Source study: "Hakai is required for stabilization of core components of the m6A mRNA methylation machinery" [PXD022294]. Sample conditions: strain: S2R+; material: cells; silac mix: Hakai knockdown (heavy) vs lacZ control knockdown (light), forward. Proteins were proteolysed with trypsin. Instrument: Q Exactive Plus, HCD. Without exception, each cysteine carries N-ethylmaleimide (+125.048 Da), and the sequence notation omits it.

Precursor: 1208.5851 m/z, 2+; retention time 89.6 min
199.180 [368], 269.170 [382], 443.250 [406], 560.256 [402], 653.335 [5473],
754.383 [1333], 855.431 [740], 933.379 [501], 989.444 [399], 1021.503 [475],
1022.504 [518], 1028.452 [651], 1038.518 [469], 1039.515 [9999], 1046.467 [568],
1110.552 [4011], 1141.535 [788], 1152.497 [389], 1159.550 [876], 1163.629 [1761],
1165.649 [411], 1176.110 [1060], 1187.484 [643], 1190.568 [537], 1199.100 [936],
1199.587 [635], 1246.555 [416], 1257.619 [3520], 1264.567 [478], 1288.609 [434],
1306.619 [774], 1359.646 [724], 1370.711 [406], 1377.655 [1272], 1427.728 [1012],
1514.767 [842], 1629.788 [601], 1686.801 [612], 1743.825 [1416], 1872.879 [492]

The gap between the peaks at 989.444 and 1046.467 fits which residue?
Gap: 57.023 | Match: glycine (G) | Residue mass: 57.021

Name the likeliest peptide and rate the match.
IIDTTEGGDSGIFAPSTTPSAENK[+8.0142]
Assignment confidence: 0.99

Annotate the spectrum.
y2 +NK[+8.0142]: 269.170
y6: 653.335
y7 +T: 754.383
y8 +T: 855.431
y10 +PS: 1039.515
y11 +A: 1110.552
y12 +F: 1257.619
y13 +I: 1370.711
y14 +G: 1427.728
y15 +S: 1514.767
y16 +D: 1629.788
y17 +G: 1686.801
y18 +G: 1743.825
y19 +E: 1872.879
b4: 443.250
b10: 989.444
b11 +G: 1046.467
b12 +I: 1159.550
b13 +F: 1306.619
b14 +A: 1377.655
y10-18: 1021.503
b11-18: 1028.452
b12-18: 1141.535
b13-18: 1288.609
b14-18: 1359.646
a2: 199.180
precursor-18(2+): 1199.587
y10-18 M+1: 1022.504

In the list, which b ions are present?
b4, b10, b11, b12, b13 and b14.

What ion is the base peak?
Peak at m/z 1039.515, assigned y10: the last 10 residues (PSTTPSAENK), charge 1+.